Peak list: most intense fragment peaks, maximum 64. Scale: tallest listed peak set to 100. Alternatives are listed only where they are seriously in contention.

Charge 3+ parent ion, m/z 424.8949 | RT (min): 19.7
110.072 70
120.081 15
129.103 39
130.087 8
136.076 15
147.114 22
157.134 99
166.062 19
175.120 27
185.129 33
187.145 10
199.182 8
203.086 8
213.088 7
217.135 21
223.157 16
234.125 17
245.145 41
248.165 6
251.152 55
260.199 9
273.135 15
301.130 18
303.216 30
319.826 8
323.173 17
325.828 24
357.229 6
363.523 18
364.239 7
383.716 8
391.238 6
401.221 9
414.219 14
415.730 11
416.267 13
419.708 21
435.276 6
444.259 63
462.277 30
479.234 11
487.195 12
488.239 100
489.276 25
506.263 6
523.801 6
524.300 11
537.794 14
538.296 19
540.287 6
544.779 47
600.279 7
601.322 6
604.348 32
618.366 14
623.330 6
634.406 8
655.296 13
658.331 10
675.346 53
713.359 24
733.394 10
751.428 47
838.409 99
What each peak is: {"175.120": "y1 +R", "303.216": "y2 +K", "489.276": "y4 +GE", "245.145": "y4^2", "675.346": "y6 +AD", "838.409": "y7 +Y", "419.708": "y7^2", "488.239": "y8^2 +H", "325.828": "y8^3", "544.779": "y9^2 +L", "363.523": "y9^3", "601.322": "y10^2 +L", "401.221": "y10^3", "185.129": "b2 +AL", "435.276": "b4 +LH", "479.234": "y8-H2O^2", "157.134": "a2", "223.157": "LH-CO internal", "251.152": "LH internal", "273.135": "HY-CO internal", "301.130": "HY internal", "364.239": "LLH internal", "414.219": "LHY internal", "487.195": "HYAD internal", "110.072": "immonium H", "136.076": "immonium Y"}
ID: ALLHYADGEKR [99%]
Modified residues: none
Intensity explained: 60%
Bond coverage: 8 of 10
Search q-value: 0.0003
Neutral mass: 1271.663 Da
Cleavage: one end was not made by the enzyme

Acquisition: The sample: material: cells; genotype: wild type; treatment: electron donor: methanol; dose: 20 mM; medium: sulfate basal medium with cobalt and vitamin B12; time: mid-exponential phase. The protein sample was treated with trypsin for digestion. Which instrument and fragmentation? Orbitrap Exploris 480 and HCD.